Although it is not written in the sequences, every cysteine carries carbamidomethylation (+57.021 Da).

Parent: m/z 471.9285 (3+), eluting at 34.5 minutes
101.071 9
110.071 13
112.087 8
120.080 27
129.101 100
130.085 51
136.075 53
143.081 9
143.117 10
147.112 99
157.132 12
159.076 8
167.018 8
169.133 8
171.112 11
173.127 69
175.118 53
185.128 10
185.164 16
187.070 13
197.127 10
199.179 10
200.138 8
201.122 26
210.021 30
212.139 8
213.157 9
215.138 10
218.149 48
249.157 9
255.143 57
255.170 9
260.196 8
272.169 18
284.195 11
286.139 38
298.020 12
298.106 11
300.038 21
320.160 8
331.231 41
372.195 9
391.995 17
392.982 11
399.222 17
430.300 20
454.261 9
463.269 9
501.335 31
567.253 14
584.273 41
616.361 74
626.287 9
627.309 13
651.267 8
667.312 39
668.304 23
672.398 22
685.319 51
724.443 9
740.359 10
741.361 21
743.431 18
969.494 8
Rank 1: NTRPDTLDAVLAK
Match probability: 99%
Close rivals: none in contention
Share of listed intensity explained: 49%
Neutral mass: 1412.764 Da
Stretches of unproven order: N1-R3, P4-D5
Assigned peaks: 112.087 [immonium R-NH3] | 129.101 [y1-H2O] | 130.085 [y1-NH3] | 147.112 [y1] | 200.138 [y2-H2O] | 201.122 [y2-NH3] | 218.149 [y2] | 284.195 [int. AVL] | 286.139 [int. DAV] | 331.231 [y3] | 372.195 [b3] | 399.222 [int. LDAV] | 430.300 [y4] | 501.335 [y5] | 567.253 [b5-NH3] | 584.273 [b5] | 616.361 [y6] | 667.312 [b6-H2O] | 685.319 [b6]

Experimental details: Cleaved with trypsin. Data were collected on Q Exactive HF-X.